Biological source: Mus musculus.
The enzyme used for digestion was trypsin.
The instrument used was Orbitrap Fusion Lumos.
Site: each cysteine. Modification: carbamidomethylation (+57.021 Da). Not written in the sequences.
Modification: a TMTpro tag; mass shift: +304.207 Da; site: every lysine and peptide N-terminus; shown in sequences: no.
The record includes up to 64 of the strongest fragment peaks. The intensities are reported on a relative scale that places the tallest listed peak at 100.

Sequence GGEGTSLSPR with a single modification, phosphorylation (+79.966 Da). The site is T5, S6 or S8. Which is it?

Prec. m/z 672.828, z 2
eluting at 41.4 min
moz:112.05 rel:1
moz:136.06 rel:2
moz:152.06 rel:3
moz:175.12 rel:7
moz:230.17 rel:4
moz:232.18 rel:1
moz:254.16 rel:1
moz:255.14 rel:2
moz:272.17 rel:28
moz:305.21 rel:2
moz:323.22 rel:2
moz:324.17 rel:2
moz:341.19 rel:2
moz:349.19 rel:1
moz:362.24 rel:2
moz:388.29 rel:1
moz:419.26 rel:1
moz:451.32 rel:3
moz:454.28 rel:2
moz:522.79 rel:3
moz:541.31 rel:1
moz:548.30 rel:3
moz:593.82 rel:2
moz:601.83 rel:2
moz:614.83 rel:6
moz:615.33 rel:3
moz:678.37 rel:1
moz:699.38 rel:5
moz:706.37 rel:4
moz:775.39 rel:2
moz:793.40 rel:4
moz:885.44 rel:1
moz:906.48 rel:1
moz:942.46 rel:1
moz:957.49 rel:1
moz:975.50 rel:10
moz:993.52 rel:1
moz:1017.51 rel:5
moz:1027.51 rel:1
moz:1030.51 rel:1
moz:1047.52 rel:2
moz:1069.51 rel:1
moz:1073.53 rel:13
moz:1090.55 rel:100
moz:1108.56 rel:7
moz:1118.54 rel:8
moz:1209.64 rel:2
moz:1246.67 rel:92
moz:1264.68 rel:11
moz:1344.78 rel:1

The modification must be on S8, not on S6, to fit b6 at 793.40 and b7 at 906.48. When tested against b5 at 706.37, b6 at 793.40 and b7 at 906.48, the placement at S8 holds and the placement at T5 does not. The peptide is GGEGTSLS(ph)PR; the site is S8.

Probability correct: 99%
Peak identities: 175.12 (y1), 254.16 (y2-H2O), 255.14 (y2-NH3), 272.17 (y2), 305.21 (whole tag), 341.19 (y3-H3PO4), 362.24 (b1), 419.26 (b2), 454.28 (y4-H3PO4), 541.31 (y5-H3PO4), 548.30 (b3), 678.37 (a5), 699.38 (y7-H3PO4), 706.37 (b5), 775.39 (b6-H2O), 793.40 (b6), 885.44 (y9-H3PO4), 906.48 (b7), 975.50 (b8-H3PO4)